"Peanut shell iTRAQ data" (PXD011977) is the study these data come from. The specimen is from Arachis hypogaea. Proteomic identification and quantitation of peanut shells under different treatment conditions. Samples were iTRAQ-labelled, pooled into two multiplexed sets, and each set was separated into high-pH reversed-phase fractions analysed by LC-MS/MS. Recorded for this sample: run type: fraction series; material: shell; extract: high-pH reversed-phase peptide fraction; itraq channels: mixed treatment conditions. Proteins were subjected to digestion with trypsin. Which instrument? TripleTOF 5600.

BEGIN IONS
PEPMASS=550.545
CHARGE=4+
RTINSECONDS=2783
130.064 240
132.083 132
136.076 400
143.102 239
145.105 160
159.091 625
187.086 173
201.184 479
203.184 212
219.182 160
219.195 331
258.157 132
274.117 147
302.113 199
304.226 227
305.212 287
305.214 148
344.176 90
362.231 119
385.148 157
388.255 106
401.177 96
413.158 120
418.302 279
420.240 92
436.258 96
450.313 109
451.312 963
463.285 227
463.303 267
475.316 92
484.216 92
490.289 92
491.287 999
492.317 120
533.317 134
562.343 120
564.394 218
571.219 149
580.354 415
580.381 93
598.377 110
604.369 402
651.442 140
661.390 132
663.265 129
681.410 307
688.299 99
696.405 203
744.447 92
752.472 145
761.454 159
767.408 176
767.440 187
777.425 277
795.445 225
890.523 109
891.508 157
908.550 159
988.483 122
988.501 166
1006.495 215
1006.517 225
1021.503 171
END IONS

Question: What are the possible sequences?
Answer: [+304.2054]-WIGTEDWVLNTEK[+304.2054], probability 0.99

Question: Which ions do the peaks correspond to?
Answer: 491.287 = b1, 451.312 = y1, 159.091 = Imm-W, 580.354 = y2, 604.369 = b2, 681.410 = y3, 305.212 = tag ion, 777.425 = y4-H2O, 463.285 = a1, 795.445 = y4, 1006.517 = b6, 988.501 = b6-H2O, 891.508 = y5-NH3, 661.390 = b3, 562.343 = y2-H2O, 890.523 = y5-H2O, 401.177 = int. DWV

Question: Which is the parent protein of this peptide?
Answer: Alpha-1,4 glucan phosphorylase (Ahy_A10g047551, A0A445B2U3), residues 648 to 660 (other genes whose proteins hold it: 1).

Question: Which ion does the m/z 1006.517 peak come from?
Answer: For m/z 1006.517, the assignment is b6: the first 6 residues (WIGTED), charge 1+.